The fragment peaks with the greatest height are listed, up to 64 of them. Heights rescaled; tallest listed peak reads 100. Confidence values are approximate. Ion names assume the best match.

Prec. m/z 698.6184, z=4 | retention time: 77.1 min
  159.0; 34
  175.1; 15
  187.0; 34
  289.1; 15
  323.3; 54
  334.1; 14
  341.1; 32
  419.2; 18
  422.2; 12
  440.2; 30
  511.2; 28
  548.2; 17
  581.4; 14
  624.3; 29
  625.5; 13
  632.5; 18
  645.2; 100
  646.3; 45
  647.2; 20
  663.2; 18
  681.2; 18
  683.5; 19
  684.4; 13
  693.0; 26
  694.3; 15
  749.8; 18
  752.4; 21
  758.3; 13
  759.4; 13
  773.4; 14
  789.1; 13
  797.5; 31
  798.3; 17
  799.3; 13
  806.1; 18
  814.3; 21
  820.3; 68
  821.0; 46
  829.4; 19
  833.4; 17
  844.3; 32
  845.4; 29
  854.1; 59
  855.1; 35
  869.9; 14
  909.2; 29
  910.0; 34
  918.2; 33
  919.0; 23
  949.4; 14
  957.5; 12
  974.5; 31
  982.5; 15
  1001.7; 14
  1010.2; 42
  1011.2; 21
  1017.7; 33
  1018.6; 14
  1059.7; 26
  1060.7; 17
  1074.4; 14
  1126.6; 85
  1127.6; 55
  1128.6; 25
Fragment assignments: 159.0 (a2), 175.1 (y1), 187.0 (b2), 289.1 (y2-NH3), 323.3 (y5^2), 334.1 (b3), 419.2 (y3), 548.2 (y4), 632.5 (y11^2), 645.2 (y5), 646.3 (y5 isotope), 694.3 (parent-H2O^4), 758.3 (y6), 773.4 (b7), 797.5 (y14^2), 820.3 (y22^3), 829.4 (y7), 833.4 (b15^2), 844.3 (b8), 854.1 (y15^2), 918.2 (y16^2), 957.5 (b9), 974.5 (y17^2), 1010.2 (y18^2), 1017.7 (b19^2), 1059.7 (y19^2), 1074.4 (b20^2), 1126.6 (y10), 1127.6 (y10 isotope)
First choice: DAFPDKVAIQLNDTHPSLAIPELMR (confidence 0.99)
Precursor mass error: +2.5 ppm; Matched intensity: 57%; Bonds covered: 16 of 24; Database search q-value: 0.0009; Order not shown by the fragments: D1-A2, P4-K6, N12-T14, P16-L18, L23-M24

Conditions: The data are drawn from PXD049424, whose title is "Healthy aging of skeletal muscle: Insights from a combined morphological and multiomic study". Taxonomy: Homo sapiens. The digestion used trypsin. For these measurements the instrument was Orbitrap Fusion Lumos and fragmentation was done by HCD. Fragment tolerance: 0.5 m/z.